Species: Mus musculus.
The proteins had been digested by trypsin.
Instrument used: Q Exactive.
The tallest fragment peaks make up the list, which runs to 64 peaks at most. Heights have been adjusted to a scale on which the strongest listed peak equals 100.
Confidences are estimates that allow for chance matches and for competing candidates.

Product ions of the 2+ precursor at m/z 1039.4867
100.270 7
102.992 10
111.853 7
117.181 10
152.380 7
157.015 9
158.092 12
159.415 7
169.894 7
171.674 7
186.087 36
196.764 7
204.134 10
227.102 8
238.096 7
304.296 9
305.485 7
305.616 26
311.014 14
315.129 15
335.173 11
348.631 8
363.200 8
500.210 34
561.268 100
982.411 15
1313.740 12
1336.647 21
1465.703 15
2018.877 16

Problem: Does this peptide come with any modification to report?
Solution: Yes, it is modified: acetylation on K10.

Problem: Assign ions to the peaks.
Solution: 158.09 [a2]; 186.09 [b2]; 204.13 [y2]; 227.10 [int EP]; 315.13 [b3]; 335.17 [y3]; 500.21 [b5]; 561.27 [y5]; 982.41 [y8]; 1336.65 [y11]; 1465.70 [y12]

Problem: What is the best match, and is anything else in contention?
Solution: NAENAIEALK[+42.0106]EYEPEMGK
Match probability: 0.99

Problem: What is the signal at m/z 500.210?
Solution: At m/z 500.210 the ion is b5, which denotes the first 5 residues (NAENA), charge 1+.

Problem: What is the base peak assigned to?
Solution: m/z 561.268 is identified as y5, representing the last 5 residues (PEMGK), charge 1+.